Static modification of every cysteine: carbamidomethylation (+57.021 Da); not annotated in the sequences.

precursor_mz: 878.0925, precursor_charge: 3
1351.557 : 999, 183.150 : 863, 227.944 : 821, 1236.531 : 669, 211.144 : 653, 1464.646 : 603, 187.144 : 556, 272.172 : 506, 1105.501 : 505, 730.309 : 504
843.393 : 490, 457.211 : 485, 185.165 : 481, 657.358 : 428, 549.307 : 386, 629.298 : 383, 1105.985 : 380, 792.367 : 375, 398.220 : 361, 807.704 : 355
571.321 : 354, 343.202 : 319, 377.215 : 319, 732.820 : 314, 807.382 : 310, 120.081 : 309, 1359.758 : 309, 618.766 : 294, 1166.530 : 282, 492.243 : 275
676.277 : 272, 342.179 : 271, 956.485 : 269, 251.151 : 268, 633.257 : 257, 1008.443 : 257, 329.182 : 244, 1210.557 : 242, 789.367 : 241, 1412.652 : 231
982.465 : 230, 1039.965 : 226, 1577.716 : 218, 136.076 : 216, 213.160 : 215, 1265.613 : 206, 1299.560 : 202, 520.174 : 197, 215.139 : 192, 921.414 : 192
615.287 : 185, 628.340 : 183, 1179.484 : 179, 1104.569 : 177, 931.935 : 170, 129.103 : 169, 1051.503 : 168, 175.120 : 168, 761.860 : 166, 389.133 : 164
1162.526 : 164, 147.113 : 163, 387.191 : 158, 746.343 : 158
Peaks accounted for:
ion	m/z
y1	175.120
y3	377.215
y4	492.243
y5	629.298
y6	792.367
y7	921.414
y8	1008.443
y10	1179.484
y11	1236.531
y11++	618.766
y12	1351.557
y12++	676.277
y13	1464.646
y13++	732.820
y14	1577.716
y14++	789.367
y17++	931.935
y18++	982.465
y19++	1039.965
y20++	1105.501
y22++	1210.557
b2	213.160
a2	185.165
int TGDI	387.191
int DTGD	389.133
int PLMD	457.211
int PLMDTG	615.287
Imm-Y	136.076
Candidate sequences:
#1 LVPLMDTGDIIIDGGNSEYHDTTR (very strong)
PTMs: none | Bonds covered: 17 of 23 | Neutral mass: 2631.256 Da | Stretches of unproven order: L1-V2, P3-L4, G8-I10, G15-N16

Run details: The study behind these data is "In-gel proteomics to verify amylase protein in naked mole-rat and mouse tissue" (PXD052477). Organisms in this study: Mus musculus and Heterocephalus glaber. Experimental condition: extract: in-gel tryptic digest. The peptides result from digestion with trypsin. Precursors were fragmented using HCD; instrument: Orbitrap Exploris 480.